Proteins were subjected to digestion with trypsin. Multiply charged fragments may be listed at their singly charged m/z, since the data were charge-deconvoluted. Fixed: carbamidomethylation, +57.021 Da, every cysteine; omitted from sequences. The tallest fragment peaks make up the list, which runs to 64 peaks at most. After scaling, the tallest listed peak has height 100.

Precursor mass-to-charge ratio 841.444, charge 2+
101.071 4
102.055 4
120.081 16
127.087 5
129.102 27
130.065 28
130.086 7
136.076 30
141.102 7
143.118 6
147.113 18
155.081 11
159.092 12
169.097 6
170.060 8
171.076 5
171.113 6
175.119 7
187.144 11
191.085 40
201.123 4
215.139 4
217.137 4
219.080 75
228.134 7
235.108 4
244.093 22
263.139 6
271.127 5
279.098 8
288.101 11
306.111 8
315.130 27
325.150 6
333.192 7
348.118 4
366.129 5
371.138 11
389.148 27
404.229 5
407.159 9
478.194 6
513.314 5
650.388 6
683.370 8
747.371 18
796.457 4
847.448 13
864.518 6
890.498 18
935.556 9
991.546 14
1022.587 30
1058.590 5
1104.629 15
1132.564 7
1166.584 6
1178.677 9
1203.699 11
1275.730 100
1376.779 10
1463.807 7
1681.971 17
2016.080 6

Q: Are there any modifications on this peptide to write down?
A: The answer is yes: oxidation on M1.

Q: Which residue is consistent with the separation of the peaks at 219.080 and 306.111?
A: They sit 87.031 apart, and that matches serine (S) (residue mass 87.032).

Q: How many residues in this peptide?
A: The peptide has 17 residues.

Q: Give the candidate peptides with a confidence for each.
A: M[+15.9949]ASTPGVSATLFTALAK (secure)

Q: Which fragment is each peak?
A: immonium F (120.081) | y1-H2O (129.102) | y1-NH3 (130.086) | y1 (147.113) | b2-CH4SO (155.081) | TL-CO internal (187.144) | a2 (191.085) | y2-NH3 (201.123) | TL internal (215.139) | b2 (219.080) | b3-H2O (288.101) | b3 (306.111) | b4-H2O (389.148) | b4 (407.159) | y6 (650.388) | y8 (864.518) | y9 (935.556) | y10 (1022.587) | y11-NH3 (1104.629) | y12 (1178.677) | y13 (1275.730) | y14 (1376.779) | y15 (1463.807)

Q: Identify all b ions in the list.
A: b2, b3 and b4.

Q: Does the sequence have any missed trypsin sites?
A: No.